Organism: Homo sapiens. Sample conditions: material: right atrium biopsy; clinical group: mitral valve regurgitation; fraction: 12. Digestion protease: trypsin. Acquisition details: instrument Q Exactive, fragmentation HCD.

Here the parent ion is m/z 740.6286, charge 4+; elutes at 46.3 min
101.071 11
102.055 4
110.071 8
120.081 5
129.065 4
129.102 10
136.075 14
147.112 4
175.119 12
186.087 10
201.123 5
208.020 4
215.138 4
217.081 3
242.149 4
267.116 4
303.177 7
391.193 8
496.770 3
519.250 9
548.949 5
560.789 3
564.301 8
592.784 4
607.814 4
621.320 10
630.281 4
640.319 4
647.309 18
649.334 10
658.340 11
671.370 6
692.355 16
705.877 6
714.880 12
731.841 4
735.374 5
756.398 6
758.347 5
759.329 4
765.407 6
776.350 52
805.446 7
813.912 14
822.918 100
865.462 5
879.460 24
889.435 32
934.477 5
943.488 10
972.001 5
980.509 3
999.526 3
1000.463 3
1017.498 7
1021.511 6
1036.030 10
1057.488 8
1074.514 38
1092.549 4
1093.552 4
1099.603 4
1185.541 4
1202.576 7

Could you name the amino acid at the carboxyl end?
Arginine, symbol R.

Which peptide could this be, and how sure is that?
1. RKEITSHFQSTLTDIQGQIEQQSER (confidence 0.98)

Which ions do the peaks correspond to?
- 101.071: immonium Q
- 102.055: immonium E
- 110.071: immonium H
- 120.081: immonium F
- 175.119: y1
- 186.087: internal-QG
- 215.138: internal-IT
- 217.081: internal-TD
- 242.149: internal-IQ
- 391.193: y3
- 519.250: y4
- 548.949: b14+++
- 564.301: b9++
- 592.784: y10-H2O++
- 607.814: b10++
- 630.281: y5-NH3
- 647.309: y5
- 649.334: b11-H2O++
- 658.340: b11++
- 705.877: b12-H2O++
- 714.880: b12++
- 756.398: b13-H2O++
- 758.347: y6-H2O
- 759.329: y6-NH3
- 765.407: b13++
- 776.350: y6
- 813.912: b14-H2O++
- 822.918: b14++
- 879.460: b15++
- 889.435: y7
- 934.477: b16-H2O++
- 943.488: b16++
- 972.001: b17++
- 999.526: b8
- 1000.463: y8-NH3
- 1017.498: y8
- 1036.030: b18++
- 1057.488: y9-NH3
- 1074.514: y9
- 1185.541: y10-NH3
- 1202.576: y10

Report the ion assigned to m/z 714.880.
Ion b12++ is the peak at m/z 714.880: the first 12 residues (RKEITSHFQSTL), charge 2+.

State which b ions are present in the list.
b8, b9, b10, b11, b12, b13, b14, b15, b16, b17 and b18.

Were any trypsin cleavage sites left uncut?
It contains 2, located after R1 and K2.